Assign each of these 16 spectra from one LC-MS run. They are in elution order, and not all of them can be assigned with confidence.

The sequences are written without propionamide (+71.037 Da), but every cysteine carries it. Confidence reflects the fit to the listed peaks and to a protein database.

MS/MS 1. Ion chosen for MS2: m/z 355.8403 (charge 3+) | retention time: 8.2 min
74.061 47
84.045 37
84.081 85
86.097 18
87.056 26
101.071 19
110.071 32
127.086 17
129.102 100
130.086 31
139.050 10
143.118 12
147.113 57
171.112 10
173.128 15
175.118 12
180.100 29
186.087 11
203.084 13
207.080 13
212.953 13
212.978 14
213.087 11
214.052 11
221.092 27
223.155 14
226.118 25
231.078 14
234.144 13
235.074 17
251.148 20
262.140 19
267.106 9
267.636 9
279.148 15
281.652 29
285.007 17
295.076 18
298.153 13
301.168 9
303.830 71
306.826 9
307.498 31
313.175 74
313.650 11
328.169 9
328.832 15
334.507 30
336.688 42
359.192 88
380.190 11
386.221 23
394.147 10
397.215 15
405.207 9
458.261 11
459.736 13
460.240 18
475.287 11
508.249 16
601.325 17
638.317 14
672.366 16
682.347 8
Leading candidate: M(+15.99)M(+15.99)VANKPDK, probability 0.99
Peak labels:
129.102	y1-H2O
359.192	y3
84.081	immonium K-NH3
147.113	y1
74.061	y1^2
336.688	y6^2
130.086	y1-NH3
334.507	prec-CH4SO^3
180.100	y3^2
87.056	immonium N
386.221	y7^2
262.140	y2
295.076	b2
601.325	y5
672.366	y6
231.078	b2-CH4SO
459.736	y8^2
394.147	b3
306.826	y8^3
301.168	y5^2
328.169	y6-NH3^2

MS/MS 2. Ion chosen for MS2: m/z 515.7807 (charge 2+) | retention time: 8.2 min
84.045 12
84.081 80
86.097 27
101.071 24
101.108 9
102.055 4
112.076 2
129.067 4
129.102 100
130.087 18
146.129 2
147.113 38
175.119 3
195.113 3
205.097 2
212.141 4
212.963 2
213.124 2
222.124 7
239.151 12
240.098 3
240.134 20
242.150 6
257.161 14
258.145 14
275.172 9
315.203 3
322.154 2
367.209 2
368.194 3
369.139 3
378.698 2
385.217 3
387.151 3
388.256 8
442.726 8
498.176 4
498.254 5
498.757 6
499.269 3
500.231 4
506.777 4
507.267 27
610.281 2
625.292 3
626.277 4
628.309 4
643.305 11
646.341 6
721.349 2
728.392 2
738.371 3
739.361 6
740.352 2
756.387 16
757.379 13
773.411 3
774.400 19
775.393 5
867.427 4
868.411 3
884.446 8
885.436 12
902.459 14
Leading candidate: KQQEELQK, probability 0.99
Peak labels:
129.102	y1-H2O
84.081	immonium K-NH3
147.113	y1
86.097	immonium L/I
507.267	prec-NH3^2
101.071	immonium Q
240.134	b2-NH3
774.400	y6
130.087	y1-NH3
756.387	b6
902.459	y7
257.161	b2
258.145	y2-NH3
757.379	y6-NH3
885.436	y7-NH3
84.045	immonium E-H2O
239.151	b2-H2O
643.305	b5
101.108	a1
275.172	y2
388.256	y3
884.446	b7
442.726	b7^2
242.150	int(LQ)
646.341	y5
739.361	b6-NH3
506.777	prec-H2O^2
867.427	b7-NH3
626.277	b5-NH3
500.231	int(QEEL)
102.055	immonium E
369.139	int(QEE-H2O)
387.151	int(QEE)
738.371	b6-H2O
625.292	b5-H2O
385.217	b3
368.194	b3-NH3
322.154	b5^2
728.392	a6
378.698	b6^2
367.209	b3-H2O

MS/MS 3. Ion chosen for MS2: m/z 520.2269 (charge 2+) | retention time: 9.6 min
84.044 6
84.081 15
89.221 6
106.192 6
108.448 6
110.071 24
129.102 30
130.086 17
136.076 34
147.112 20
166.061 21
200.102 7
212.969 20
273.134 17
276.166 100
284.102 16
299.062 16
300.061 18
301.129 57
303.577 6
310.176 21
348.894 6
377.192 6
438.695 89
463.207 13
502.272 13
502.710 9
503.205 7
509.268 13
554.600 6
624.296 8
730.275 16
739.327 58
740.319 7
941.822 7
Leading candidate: YHDDAQYK, probability 0.99
Peak labels:
438.695	y7^2
739.327	y6
301.129	b2
136.076	immonium Y
129.102	y1-H2O
110.071	immonium H
310.176	y2
147.112	y1
273.134	a2
130.086	y1-NH3
730.275	b6
84.081	immonium K-NH3
509.268	y4
624.296	y5
200.102	int(AQ)
84.044	immonium Q-NH3

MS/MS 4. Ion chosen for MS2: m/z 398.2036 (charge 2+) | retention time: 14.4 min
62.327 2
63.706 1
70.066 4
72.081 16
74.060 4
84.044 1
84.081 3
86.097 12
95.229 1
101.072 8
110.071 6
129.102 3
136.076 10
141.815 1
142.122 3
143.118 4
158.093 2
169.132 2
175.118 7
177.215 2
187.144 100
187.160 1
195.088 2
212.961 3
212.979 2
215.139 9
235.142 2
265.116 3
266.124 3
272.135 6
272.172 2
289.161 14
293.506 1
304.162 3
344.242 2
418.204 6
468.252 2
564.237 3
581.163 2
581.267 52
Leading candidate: LTSAM(+15.99)TR, probability 0.40
Peak labels:
187.144	a2
581.267	y5
86.097	immonium L/I
215.139	b2
175.118	y1
74.060	immonium T
564.237	y5-NH3
158.093	y1-NH3

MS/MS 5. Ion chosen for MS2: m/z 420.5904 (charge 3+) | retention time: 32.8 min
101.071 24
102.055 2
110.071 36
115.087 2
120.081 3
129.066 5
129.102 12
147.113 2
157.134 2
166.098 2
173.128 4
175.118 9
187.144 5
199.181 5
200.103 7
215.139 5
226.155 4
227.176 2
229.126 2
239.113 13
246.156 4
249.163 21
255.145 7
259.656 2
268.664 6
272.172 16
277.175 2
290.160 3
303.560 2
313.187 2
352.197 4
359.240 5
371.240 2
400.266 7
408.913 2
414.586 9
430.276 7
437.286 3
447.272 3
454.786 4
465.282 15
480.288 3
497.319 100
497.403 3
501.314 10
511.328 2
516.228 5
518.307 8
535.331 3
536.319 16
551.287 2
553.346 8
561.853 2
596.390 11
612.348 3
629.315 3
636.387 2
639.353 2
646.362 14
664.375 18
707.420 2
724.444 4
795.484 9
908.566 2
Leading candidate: HTLIAQVPKPR, probability 0.99
Peak labels:
497.319	y4
110.071	immonium H
101.071	immonium Q
249.163	y4^2
664.375	b6
536.319	b5
272.172	y2
465.282	b4
646.362	b6-H2O
239.113	b2
596.390	y5
414.586	prec-H2O^3
795.484	y7
175.118	y1
518.307	b5-H2O
400.266	y3
200.103	int(AQ)
255.145	y2-NH3
268.664	b5^2
187.144	int(TL-CO)
215.139	int(TL)
199.181	int(LI-CO)
724.444	y6
226.155	int(PK)
454.786	y8^2
352.197	b3
447.272	b4-H2O
480.288	y4-NH3
437.286	a4
259.656	b5-H2O^2
227.176	int(LI)
561.853	y10^2
511.328	y9^2
707.420	y6-NH3
908.566	y8
313.187	int(IAQ)

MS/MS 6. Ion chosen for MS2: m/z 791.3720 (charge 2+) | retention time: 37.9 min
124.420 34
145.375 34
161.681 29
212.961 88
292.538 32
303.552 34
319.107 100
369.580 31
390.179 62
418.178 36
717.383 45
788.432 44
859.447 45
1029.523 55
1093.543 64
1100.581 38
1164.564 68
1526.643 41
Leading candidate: CSGVASM(+15.99)AAAAVETAR, probability 0.90
Peak labels:
319.107	b3
1164.564	y12
1093.543	y11
390.179	a4
859.447	y9
717.383	y7
788.432	y8
418.178	b4

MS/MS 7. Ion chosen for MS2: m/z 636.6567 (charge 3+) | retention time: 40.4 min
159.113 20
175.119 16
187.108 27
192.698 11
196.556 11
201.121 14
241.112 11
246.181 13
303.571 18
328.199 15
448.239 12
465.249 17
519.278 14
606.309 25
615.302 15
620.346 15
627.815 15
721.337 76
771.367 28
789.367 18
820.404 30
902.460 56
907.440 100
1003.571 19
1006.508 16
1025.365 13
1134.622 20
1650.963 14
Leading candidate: TKGDNVSSLVSVDSGSEVK, probability 0.99
Peak labels:
907.440	y9
721.337	y7
902.460	b9
820.404	y8
771.367	b8-H2O
187.108	int(VS)
606.309	y6
159.113	int(VS-CO)
789.367	b8
1006.508	y10
615.302	b6
519.278	y5
201.121	int(SL)
246.181	y2

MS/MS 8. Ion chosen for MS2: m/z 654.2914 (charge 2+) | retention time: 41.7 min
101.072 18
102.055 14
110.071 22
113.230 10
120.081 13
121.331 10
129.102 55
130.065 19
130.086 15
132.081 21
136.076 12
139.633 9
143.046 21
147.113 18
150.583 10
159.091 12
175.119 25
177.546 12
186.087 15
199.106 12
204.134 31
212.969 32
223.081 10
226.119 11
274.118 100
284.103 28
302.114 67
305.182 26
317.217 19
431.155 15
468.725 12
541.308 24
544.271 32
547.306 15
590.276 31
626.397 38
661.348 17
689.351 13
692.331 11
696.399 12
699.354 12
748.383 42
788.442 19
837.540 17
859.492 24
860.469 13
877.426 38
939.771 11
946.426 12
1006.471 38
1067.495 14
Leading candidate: DWEESESGALGK, probability 0.99
Peak labels:
274.118	a2
302.114	b2
129.102	y1-H2O
748.383	y8
877.426	y9
1006.471	y10
204.134	y2
284.103	b2-H2O
317.217	y3
147.113	y1
661.348	y7
130.086	y1-NH3
431.155	b3
102.055	immonium E
159.091	immonium W
Probably mixed in: NKDSVPETTQAAAVLETGK [z=3] - y3 305.182, b5 544.271, y5 547.306, y9 859.492

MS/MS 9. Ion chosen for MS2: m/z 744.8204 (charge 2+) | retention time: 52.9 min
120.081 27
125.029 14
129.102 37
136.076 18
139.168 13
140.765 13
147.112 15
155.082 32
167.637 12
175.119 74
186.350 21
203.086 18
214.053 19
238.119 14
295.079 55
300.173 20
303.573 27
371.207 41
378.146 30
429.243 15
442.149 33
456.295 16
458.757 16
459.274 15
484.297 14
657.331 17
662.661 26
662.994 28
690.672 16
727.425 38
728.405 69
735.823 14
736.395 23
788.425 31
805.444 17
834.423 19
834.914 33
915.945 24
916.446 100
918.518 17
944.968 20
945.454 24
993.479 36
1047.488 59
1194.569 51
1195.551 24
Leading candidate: M(+15.99)M(+15.99)FMSTATAFYR, probability 0.90
Peak labels:
916.446	y8
175.119	y1
1047.488	y9
295.079	b2
1194.569	y10
442.149	b3
378.146	b3-CH4SO
120.081	immonium F
136.076	immonium Y
657.331	y5
735.823	prec-H2O^2

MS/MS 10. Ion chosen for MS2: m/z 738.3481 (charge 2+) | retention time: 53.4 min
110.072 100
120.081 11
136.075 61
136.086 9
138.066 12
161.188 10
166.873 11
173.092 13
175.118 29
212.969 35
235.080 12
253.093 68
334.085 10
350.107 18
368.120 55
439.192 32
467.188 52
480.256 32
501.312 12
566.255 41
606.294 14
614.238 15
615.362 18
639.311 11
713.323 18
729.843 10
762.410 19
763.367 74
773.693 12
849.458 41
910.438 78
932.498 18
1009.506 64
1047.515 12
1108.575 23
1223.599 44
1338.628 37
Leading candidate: HDDVVFPADASFR, probability 0.99
Peak labels:
110.072	immonium H
910.438	y8
763.367	y7
253.093	b2
1009.506	y9
368.120	b3
467.188	b4
1223.599	y11
566.255	b5
1338.628	y12
439.192	a4
480.256	y4
175.118	y1
1108.575	y10
713.323	b6
350.107	b3-H2O
235.080	b2-H2O
120.081	immonium F

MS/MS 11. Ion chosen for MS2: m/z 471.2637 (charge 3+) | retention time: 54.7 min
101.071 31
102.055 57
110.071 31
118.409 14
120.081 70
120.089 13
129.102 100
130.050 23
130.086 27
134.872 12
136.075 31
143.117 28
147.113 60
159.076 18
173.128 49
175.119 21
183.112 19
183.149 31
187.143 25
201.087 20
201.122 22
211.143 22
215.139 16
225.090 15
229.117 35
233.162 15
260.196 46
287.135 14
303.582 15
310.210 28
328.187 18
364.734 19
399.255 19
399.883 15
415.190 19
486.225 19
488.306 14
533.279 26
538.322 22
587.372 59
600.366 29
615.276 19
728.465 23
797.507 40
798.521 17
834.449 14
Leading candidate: TGQQAEPLVIDLK, probability 0.99
Peak labels:
129.102	y1-H2O
147.113	y1
587.372	y5
102.055	immonium E
260.196	y2
797.507	y7
101.071	immonium Q
310.210	int(PLV)
130.086	y1-NH3
538.322	int(PLVID)
486.225	b5
399.255	y7^2
615.276	b6
415.190	b4
328.187	int(VID)
159.076	b2
287.135	b3
488.306	y4

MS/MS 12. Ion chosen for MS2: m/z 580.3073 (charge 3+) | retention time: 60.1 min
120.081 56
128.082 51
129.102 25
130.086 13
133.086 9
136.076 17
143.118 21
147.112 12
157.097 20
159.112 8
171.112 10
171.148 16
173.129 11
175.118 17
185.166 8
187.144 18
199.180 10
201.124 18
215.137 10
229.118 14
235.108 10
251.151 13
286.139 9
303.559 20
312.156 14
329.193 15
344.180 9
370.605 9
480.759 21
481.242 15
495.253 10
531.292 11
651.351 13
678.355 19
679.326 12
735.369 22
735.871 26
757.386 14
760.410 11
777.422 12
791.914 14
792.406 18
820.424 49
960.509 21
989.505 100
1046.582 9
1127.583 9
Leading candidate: VGLTELHPDVFSTAPR, probability 0.99
Peak labels:
989.505	y9
120.081	immonium F
820.424	y15^2
735.871	y13^2+i
129.102	a2
735.369	y13^2
143.118	int(GL-CO)
157.097	b2
678.355	y6
187.144	int(LT-CO)
175.118	y1
481.242	int(TELH)
312.156	int(PDV)
791.914	y14^2
251.151	int(LH)
777.422	y7
531.292	y5
495.253	y9^2
235.108	int(FS)
215.137	int(LT)
171.112	int(GL)
344.180	int(LTE)

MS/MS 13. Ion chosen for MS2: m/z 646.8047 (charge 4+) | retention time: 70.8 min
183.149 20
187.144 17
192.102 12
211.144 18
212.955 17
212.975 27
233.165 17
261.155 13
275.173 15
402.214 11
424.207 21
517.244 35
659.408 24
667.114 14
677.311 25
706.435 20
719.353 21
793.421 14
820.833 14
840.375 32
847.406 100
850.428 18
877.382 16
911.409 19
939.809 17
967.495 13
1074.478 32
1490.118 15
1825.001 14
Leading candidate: SAMSVQSSLVM(+15.99)YPIYAYGSEEQK, probability 0.55; or SAM(+15.99)SVQSSLVMYPIYAYGSEEQK, probability 0.35
Peak labels (top candidate):
847.406	y14^2
1074.478	y9
840.375	y7
677.311	y6
911.409	y8
275.173	y2

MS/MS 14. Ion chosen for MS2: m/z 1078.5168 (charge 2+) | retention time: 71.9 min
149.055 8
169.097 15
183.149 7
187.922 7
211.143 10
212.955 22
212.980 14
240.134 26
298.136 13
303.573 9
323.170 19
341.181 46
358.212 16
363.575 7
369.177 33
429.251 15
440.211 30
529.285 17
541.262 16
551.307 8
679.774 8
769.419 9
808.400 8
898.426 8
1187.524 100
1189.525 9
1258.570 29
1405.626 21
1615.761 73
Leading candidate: (+42.01)-SAPAATPIFAPGENCSPAWR, probability 0.90
Peak labels:
1187.524	y10
1615.761	y14
341.181	a4
369.177	b4
440.211	b5
1258.570	y11
240.134	int(APA)
1405.626	y12
529.285	y4
541.262	b6
358.212	int(PIF)
169.097	int(AP)
429.251	int(PIFA)
298.136	b3
211.143	int(PI)
808.400	y14^2
183.149	int(PI-CO)

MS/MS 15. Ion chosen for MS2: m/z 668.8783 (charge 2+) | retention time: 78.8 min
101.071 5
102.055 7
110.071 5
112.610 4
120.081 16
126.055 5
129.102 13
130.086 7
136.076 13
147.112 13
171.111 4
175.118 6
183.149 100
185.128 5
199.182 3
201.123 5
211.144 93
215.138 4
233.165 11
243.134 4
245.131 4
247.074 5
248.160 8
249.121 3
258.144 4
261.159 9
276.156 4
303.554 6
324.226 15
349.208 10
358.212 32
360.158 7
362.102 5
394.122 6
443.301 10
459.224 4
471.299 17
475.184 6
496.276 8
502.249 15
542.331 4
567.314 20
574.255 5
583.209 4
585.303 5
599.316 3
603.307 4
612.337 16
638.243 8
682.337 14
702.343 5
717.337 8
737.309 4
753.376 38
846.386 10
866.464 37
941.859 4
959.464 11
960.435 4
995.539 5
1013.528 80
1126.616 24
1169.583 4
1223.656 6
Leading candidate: LPIFIADAFTTK, probability 0.99
Peak labels:
183.149	a2
211.144	b2
1013.528	y9
753.376	y7
866.464	y8
358.212	int(PIF)
1126.616	y10
567.314	y5
471.299	b4
612.337	y11^2
120.081	immonium F
324.226	b3
682.337	y6
147.112	y1
129.102	y1-H2O
233.165	int(IF-CO)
349.208	y3
443.301	a4
261.159	int(IF)
248.160	y2
496.276	y4
130.086	y1-NH3
1223.656	y11
185.128	int(IA)
542.331	int(PIFIA)
249.121	int(FT)
Probably mixed in: YDDMLVVPIIENTPEEK [z=3] - y2 276.156, b3 394.122, y4 502.249, y6 717.337, y7 846.386, y8 959.464

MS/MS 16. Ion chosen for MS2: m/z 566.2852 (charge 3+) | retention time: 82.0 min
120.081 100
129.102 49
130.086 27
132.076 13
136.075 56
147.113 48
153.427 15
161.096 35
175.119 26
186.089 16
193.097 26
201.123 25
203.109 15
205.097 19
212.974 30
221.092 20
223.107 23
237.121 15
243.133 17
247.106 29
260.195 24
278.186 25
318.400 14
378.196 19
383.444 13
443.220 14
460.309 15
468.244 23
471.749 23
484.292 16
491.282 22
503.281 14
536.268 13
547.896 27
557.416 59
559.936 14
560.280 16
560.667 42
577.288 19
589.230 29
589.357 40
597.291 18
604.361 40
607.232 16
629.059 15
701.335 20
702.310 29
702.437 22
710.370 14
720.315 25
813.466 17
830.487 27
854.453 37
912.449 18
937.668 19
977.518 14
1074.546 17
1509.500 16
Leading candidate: QYEDALM(+15.99)QLESILK, probability 0.99
Peak labels:
136.075	immonium Y
129.102	y1-H2O
147.113	y1
589.357	y5
702.310	b6-H2O
589.230	b5-H2O
130.086	y1-NH3
830.487	y7
720.315	b6
260.195	y2
702.437	y6
813.466	y7-NH3
607.232	b5
560.280	prec-H2O^3
460.309	y4
977.518	y8

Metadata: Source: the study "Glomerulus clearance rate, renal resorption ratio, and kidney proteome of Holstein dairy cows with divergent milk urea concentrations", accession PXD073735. The sample was obtained from Bos taurus. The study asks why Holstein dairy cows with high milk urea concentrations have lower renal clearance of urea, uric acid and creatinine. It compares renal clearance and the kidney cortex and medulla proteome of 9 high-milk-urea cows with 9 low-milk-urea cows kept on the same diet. Conditions of this sample: strain: German Holstein; material: kidney cortex and medulla; medium: total mixed ration, 15% crude protein. Enzyme used for proteolysis: trypsin. Data were collected on Q Exactive HF.